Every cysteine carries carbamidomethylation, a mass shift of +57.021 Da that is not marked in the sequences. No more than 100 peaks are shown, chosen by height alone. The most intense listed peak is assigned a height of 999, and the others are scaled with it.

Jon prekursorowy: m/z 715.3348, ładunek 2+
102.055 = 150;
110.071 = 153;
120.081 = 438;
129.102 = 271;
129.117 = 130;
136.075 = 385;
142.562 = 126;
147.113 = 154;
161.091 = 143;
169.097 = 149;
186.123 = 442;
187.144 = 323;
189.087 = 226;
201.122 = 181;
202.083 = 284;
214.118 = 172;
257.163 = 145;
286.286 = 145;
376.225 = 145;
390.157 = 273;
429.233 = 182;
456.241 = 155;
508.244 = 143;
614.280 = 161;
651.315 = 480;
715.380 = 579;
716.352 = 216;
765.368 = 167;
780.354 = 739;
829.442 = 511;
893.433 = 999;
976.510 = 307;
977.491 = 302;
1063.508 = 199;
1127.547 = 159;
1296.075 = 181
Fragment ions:
ion	m/z
y5	651.315
y6	780.354
y7	893.433
y9	1127.547
b2	189.087
b4	390.157
y6-CH4SO	716.352
y7-CH4SO	829.442
y8-CH4SO	976.510
a2	161.091
imm. E	102.055
imm. F	120.081
Peptide call: STNSFLESEM[Oxidation]IR (prob. 0.99)
Elemental formula: C59H96N16O23S; Explained intensity: 47%; Cleavages seen: 6 of 11; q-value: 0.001; Observed mass: 1428.655 Da; Order not shown by the fragments: S1-T2, S8-R12

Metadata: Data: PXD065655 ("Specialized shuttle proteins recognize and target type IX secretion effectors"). Sample organism: Flavobacterium johnsoniae. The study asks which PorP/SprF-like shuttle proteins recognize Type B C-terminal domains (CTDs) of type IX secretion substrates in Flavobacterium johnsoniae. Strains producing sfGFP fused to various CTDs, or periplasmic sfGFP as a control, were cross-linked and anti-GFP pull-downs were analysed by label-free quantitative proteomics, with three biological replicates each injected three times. The sample: strain: CJ1827 (streptomycin-resistant derivative of ATCC 17061); material: cell lysate; medium: Casitone Yeast Extract (CYE); extract: anti-GFP co-immunoprecipitation after DSSO cross-linking. Peptides were produced with trypsin as the protease. Recorded on Q Exactive Plus. Fragments with a clear isotope pattern were recalculated as singly charged ions.